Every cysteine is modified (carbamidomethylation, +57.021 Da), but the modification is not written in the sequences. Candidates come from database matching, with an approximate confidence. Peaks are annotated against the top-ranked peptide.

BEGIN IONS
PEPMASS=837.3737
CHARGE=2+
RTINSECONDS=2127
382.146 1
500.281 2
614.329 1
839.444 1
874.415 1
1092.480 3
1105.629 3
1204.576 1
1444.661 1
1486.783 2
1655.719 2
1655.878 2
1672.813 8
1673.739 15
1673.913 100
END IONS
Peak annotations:
500.281 y4
614.329 y5 +N
874.415 y7 +ME
1092.480 y9 +SM
382.146 b3 +M[Oxidation]AY
1673.739 precursor
Interpretation: M[Oxidation]AYSLSMMENPQQK (fairly high)
PTMs: oxidation on M1
Elemental formula: C69H112N18O24S3
Calculated monoisotopic mass: 1672.7259 Da
Precursor mass error: +4.1 ppm
Explained intensity: 17%
Bond coverage: 5 of 13
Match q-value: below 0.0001
Precursor neutral mass: 1672.733 Da
Residues the ladder does not order: M1-Y3, S4-L5, S6-M7, M8-E9, P11-K14

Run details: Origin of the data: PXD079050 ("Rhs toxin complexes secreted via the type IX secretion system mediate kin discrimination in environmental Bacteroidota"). The sample was obtained from Chryseobacterium nematophagum. Sample conditions: material: culture supernatant (secreted proteins); time: overnight culture; extract: TCA precipitation. Enzyme used for proteolysis: trypsin. For these measurements the instrument was timsTOF HT.